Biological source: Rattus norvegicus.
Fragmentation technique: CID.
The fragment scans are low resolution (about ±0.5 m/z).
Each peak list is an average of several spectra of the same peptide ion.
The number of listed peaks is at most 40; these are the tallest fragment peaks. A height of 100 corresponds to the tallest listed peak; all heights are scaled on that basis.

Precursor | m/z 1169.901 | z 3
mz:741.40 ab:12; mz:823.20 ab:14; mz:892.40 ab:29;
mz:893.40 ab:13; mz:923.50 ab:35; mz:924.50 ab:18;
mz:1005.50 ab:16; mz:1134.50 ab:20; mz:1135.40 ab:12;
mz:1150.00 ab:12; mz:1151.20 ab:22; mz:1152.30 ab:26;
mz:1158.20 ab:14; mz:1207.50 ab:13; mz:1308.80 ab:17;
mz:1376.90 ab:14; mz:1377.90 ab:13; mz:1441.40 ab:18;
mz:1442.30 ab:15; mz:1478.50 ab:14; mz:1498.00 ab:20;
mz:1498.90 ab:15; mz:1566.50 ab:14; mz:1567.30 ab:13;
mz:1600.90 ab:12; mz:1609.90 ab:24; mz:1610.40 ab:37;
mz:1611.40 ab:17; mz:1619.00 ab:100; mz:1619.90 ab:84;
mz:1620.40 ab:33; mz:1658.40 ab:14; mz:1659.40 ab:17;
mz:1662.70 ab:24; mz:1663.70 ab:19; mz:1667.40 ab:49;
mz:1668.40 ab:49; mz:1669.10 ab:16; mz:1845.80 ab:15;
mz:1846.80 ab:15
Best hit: RDPSVGEHTVEVLKDYGFSQEEIHQLHSDR
Confidence: probable
Modifications: none; Explained intensity: 55%; Backbone bonds with an ion: 11 of 29; Source protein: Alpha-methylacyl-CoA racemase (Amacr, P70473); Residues: 342-371; Order taken from the database: R1-D2, P3-E7, H8-E11, V12-D15, Y16-E21, H24-Q25, S28-D29
Assigned peaks: 892.40 y7; 1005.50 y8 +I; 1134.50 y9 +E; 1845.80 y15; 923.50 y15 2+; 1151.20 y19 2+; 1619.00 y28 2+; 741.40 b7; 1207.50 b11; 1662.70 b15; 1308.80 b23 2+; 1441.40 b25 2+ +HQ; 1498.00 b26 2+ +L; 1566.50 b27 2+ +H; 1667.40 b29 2+ +SD; 1600.90 b28-H2O 2+; 1658.40 b29-H2O 2+; 1609.90 b28 2+ or y28-H2O 2+; 893.40 y7 iso1; 1135.40 y9 iso1; 1663.70 b15 iso1; 1846.80 y15 iso1